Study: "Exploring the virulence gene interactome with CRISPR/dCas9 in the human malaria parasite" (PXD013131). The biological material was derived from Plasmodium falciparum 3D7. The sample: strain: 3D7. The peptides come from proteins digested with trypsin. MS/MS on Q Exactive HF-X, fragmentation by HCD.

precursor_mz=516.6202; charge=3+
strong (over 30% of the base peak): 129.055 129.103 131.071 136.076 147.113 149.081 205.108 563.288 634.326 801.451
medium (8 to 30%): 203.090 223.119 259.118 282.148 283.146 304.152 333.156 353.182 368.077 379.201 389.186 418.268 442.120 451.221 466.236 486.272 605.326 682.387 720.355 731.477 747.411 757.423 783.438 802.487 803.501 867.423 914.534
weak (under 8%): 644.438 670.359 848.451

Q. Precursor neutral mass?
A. 1546.839 Da, where the mass equals 3 times (m/z − 1.00728).

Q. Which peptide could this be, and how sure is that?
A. LTRDITTLAPSTMK (confidence 0.99)

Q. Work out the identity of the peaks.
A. y1 (147.113), y3 (379.201), y4 (466.236), y5 (563.288), y5^2 (282.148), y6 (634.326), y7 (747.411), y8 (848.451), b4 (486.272), b7 (801.451), b8 (914.534), y1-18 (129.103), b6-18 (682.387), b7-18 (783.438)